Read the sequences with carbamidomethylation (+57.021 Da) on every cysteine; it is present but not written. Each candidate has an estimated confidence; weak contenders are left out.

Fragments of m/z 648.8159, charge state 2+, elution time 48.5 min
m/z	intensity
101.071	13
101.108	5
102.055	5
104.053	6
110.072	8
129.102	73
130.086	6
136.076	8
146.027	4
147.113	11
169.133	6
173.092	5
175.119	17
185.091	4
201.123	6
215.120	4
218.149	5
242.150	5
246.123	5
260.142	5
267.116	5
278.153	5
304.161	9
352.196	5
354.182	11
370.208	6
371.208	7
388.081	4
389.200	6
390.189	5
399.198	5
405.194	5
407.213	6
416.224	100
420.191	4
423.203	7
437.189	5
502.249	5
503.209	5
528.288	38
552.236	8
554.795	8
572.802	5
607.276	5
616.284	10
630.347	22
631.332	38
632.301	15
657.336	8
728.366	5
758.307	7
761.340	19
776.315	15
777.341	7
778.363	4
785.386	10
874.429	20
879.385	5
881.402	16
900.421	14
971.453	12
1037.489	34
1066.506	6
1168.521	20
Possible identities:
  KMYLETDPSGR (prob. 99%)
Molecular formula: C55H89N15O19S | Explained intensity: 38% | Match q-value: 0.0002 | Taxon: Mus musculus | Stretches of unproven order: T6-D7, P8-G10
Labelled peaks: a1 = 101.11 | E immonium = 102.06 | M immonium = 104.05 | Y immonium = 136.08 | y1 = 175.12 | b2 = 260.14 | y4-17 = 399.20 | b3-18 = 405.19 | y4 = 416.22 | b3 = 423.20 | y6 = 632.30 | y7 = 761.34 | y8 = 874.43 | b7 = 881.40 | y9 = 1037.49 | y10 = 1168.52

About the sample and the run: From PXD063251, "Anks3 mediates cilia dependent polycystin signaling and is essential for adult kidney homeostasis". The biological material was derived from Mus musculus. Sample conditions: strain: Pkd1 flox/flox; Pax8rtTA; TetOCre; material: primary kidney cell culture; extract: anti-Anks3 immunoprecipitate, 75 kDa gel band. Digestion was done with trypsin. The mass spectrometer used for acquisition was Q Exactive Plus.